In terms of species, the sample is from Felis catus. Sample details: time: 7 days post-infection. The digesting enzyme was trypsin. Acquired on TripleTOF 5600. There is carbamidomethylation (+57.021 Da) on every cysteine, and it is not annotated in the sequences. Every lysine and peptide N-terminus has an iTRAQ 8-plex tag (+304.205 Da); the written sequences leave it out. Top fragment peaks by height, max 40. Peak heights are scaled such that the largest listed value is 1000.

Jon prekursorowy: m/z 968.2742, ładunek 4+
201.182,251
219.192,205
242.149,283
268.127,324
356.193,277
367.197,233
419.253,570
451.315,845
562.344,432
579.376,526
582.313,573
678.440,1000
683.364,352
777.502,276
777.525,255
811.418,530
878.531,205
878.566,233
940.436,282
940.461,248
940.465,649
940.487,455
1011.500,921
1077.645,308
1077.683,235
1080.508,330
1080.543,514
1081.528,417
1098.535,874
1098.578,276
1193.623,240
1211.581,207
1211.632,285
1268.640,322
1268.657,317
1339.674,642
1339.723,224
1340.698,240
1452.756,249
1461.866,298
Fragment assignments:
internal-LQ: 242.15
internal-LQN: 356.19
b1: 419.25
y1: 451.32
y2-NH3: 562.34
y2: 579.38
b2: 582.31
y3: 678.44
b3: 683.36
y4: 777.53
b4: 811.42
y5: 878.57
b5: 940.47
b6: 1011.50
y7: 1077.65
b7-H2O: 1080.54
b7-NH3: 1081.53
b7: 1098.54
b8-H2O: 1193.62
b8: 1211.63
b9: 1268.64
b10: 1339.67
b11: 1452.76
y11: 1461.87
Proposed peptide: NYTQEASLGALQNLTAGSGPMPTSVAQTVVQK, probability 0.99
Chemical formula: C153[13C]14H277N45[15N]2O55S
Calculated monoisotopic mass: 3869.0454 Da
Matched intensity: 73%
Bond coverage: 18 of 31
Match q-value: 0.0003
Protein match: Plakophilin 2 (PKP2, A0ABI7ZDT9)
Species: Felis catus
Observed mass: 3869.068 Da